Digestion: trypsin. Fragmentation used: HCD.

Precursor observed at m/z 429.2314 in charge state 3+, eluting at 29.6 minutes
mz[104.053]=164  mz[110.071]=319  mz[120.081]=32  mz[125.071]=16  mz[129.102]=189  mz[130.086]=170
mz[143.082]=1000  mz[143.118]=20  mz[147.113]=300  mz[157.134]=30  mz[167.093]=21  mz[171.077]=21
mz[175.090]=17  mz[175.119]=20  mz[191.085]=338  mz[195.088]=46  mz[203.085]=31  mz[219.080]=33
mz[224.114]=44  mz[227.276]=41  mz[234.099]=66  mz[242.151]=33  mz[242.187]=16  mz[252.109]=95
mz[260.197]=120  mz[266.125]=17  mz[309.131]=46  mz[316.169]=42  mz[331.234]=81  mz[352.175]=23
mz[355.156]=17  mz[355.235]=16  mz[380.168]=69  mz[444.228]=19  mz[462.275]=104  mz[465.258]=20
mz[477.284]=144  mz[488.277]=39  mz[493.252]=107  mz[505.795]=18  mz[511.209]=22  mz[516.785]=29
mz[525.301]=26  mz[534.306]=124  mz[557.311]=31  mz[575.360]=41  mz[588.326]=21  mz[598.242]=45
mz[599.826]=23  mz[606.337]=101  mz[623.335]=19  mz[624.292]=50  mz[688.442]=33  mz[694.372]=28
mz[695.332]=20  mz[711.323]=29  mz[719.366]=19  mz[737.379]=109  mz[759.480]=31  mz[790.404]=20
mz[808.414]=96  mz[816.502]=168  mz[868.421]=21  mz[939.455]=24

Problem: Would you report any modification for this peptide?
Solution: Nope.

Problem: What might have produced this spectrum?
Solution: SMGGHGALIMALK - near certain, 99%

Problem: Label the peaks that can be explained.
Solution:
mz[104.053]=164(immonium M)  mz[110.071]=319(immonium H)  mz[120.081]=32(?)  mz[125.071]=16(?)  mz[129.102]=189(y_1-H2O)  mz[130.086]=170(y_1-NH3)
mz[143.082]=1000(?)  mz[143.118]=20(?)  mz[147.113]=300(y_1)  mz[157.134]=30(?)  mz[167.093]=21(int. GH-CO)  mz[171.077]=21(?)
mz[175.090]=17(int. MA-CO)  mz[175.119]=20(?)  mz[191.085]=338(a_2)  mz[195.088]=46(int. GH)  mz[203.085]=31(int. MA)  mz[219.080]=33(b_2)
mz[224.114]=44(?)  mz[227.276]=41(?)  mz[234.099]=66(?)  mz[242.151]=33(int. GAL)  mz[242.187]=16(y_2-H2O)  mz[252.109]=95(int. GGH)
mz[260.197]=120(y_2)  mz[266.125]=17(int. HGA)  mz[309.131]=46(int. GGHG)  mz[316.169]=42(int. IMA)  mz[331.234]=81(y_3)  mz[352.175]=23(?)
mz[355.156]=17(?)  mz[355.235]=16(int. GALI)  mz[380.168]=69(?)  mz[444.228]=19(?)  mz[462.275]=104(y_4)  mz[465.258]=20(?)
mz[477.284]=144(y_9++)  mz[488.277]=39(?)  mz[493.252]=107(?)  mz[505.795]=18(y_10++)  mz[511.209]=22(?)  mz[516.785]=29(?)
mz[525.301]=26(?)  mz[534.306]=124(y_11++)  mz[557.311]=31(?)  mz[575.360]=41(y_5)  mz[588.326]=21(?)  mz[598.242]=45(b_7)
mz[599.826]=23(y_12++)  mz[606.337]=101(?)  mz[623.335]=19(?)  mz[624.292]=50(?)  mz[688.442]=33(y_6)  mz[694.372]=28(?)
mz[695.332]=20(?)  mz[711.323]=29(b_8)  mz[719.366]=19(?)  mz[737.379]=109(?)  mz[759.480]=31(y_7)  mz[790.404]=20(?)
mz[808.414]=96(?)  mz[816.502]=168(y_8)  mz[868.421]=21(?)  mz[939.455]=24(?)